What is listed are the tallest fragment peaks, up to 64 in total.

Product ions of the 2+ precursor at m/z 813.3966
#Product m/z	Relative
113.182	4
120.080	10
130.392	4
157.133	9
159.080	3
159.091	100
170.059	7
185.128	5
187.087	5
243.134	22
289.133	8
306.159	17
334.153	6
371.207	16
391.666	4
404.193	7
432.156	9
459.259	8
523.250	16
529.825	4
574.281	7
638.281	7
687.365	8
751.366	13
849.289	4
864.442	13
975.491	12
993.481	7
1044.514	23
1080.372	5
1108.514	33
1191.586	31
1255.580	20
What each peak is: 120.080 = immonium F | 157.133 = a2 | 159.091 = immonium W | 185.128 = b2 | 243.134 = internal EL | 306.159 = internal WF-CO | 334.153 = internal WF | 371.207 = b3 | 404.193 = y3-H2O | 523.250 = y4 | 574.281 = y5-CH4SO | 638.281 = y5 | 687.365 = y6-CH4SO | 751.366 = y6 | 864.442 = y7 | 975.491 = y8-H2O | 993.481 = y8 | 1044.514 = y9-CH4SO | 1108.514 = y9 | 1191.586 = y10-CH4SO | 1255.580 = y10
Best hit: LAWFDELLDTQM[Oxidation]K
Probability: 99%
PTMs: oxidation on M12 | Monoisotopic mass: 1624.7807 Da | Bonds covered: 8 of 12 | Species: Flavobacterium johnsoniae | Observed mass: 1624.779 Da

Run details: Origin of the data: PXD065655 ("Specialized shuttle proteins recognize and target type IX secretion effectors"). The origin of the sample is Flavobacterium johnsoniae. Cells cross-linked with DSSO, lysed in DDM, anti-GFP agarose pull-down, short SDS-PAGE stacking, in-gel trypsin digest; nanoLC C18 50 cm, Q Exactive Plus, data-dependent top-10 HCD, label-free quantification. Experimental condition: strain: CJ1827 (streptomycin-resistant derivative of ATCC 17061); material: cell lysate; medium: Casitone Yeast Extract (CYE); extract: anti-GFP co-immunoprecipitation after DSSO cross-linking. Enzyme used for proteolysis: trypsin. The mass spectrometer used for acquisition was Q Exactive Plus. Processing: isotope clusters collapsed and converted to charge 1; other peaks left as measured.